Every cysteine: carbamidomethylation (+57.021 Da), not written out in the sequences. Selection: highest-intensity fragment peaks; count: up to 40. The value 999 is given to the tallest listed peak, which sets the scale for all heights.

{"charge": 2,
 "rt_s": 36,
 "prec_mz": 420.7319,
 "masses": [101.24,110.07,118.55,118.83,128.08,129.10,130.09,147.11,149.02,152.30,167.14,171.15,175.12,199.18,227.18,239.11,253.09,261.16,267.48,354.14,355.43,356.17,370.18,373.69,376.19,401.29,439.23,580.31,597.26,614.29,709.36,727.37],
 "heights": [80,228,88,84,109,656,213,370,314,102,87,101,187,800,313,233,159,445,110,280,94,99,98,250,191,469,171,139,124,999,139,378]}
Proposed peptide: ILTHN(+0.98)NK
Conf.: 0.98
Not ruled out: none
Bonds covered: 5 of 6; Observed mass: 839.449 Da; Residues the ladder does not order: T3-H4
Marked peaks: 110.07 (Imm-H), 129.10 (y1-H2O), 130.09 (y1-NH3), 147.11 (y1), 199.18 (a2), 227.18 (b2), 239.11 (int. TH), 253.09 (int. HN(+0.98)), 261.16 (y2), 354.14 (int. THN(+0.98)), 376.19 (y3), 580.31 (b5), 597.26 (y5-NH3), 614.29 (y5), 709.36 (y6-H2O), 727.37 (y6)

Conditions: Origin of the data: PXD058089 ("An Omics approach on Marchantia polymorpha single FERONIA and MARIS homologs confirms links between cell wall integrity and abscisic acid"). Sample species: Marchantia polymorpha. Protein cleavage by trypsin. Acquisition: HCD on Q Exactive Plus.